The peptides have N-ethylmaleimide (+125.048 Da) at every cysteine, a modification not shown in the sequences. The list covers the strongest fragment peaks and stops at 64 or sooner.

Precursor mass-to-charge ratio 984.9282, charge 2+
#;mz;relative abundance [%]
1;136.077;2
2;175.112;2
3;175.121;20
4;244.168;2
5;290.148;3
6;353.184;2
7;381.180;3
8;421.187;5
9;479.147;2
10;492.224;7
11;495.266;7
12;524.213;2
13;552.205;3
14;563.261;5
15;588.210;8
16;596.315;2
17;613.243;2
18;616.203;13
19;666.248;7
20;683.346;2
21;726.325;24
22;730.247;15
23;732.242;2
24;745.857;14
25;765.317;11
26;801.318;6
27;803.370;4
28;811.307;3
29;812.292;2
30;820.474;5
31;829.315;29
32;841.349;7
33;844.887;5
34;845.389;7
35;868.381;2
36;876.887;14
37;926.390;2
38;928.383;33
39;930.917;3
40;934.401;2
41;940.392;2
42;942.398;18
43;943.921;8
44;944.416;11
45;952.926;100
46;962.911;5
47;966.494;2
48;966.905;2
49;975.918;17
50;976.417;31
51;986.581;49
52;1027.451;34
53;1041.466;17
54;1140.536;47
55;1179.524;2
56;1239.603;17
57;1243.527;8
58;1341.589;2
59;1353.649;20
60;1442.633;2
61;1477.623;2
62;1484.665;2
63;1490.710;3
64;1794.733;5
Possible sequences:
- TDM(+15.99)DHNVIVSDYAAMDR, probability 99%
Modifications: oxidation on M3
Chemical formula: C80H125N23O31S2
Mass error: +3.3 ppm
Protein match: T-complex protein 1 subunit delta (CCT4, Q9VK69)
Taxon: Drosophila melanogaster
Measured neutral mass: 1967.842 Da
Marked peaks:
175.121	y1
290.148	y2
421.187	y3
492.224	y4
563.261	y5
726.325	y6
841.349	y7
928.383	y8
1027.451	y9
1140.536	y10
1239.603	y11
1353.649	y12
1490.710	y13
745.857	y13 2+
803.370	y14 2+
876.887	y15 2+
934.401	y16 2+
479.147	b4
616.203	b5
730.247	b6
829.315	b7
942.398	b8
1041.466	b9
1243.527	b11
1477.623	b13
1794.733	b16
844.887	y15-CH4SO 2+
868.381	y15-NH3 2+
552.205	b5-CH4SO
666.248	b6-CH4SO
765.317	b7-CH4SO
811.307	b7-H2O
812.292	b7-NH3
1179.524	b11-CH4SO
1484.665	b14-CH4SO
588.210	a5
801.318	a7
952.926	parent-CH4SO 2+
975.918	parent-H2O 2+
976.417	parent-NH3 2+
136.077	imm(Y)
845.389	y15-CH4SO 2+ isotope

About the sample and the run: The analysed material came from Drosophila melanogaster. The sample: strain: S2R+; material: cells; silac mix: Hakai knockdown (heavy) vs lacZ control knockdown (light), forward. Proteolytic enzyme: trypsin. Fragmentation was carried out by HCD, with Q Exactive Plus as the instrument.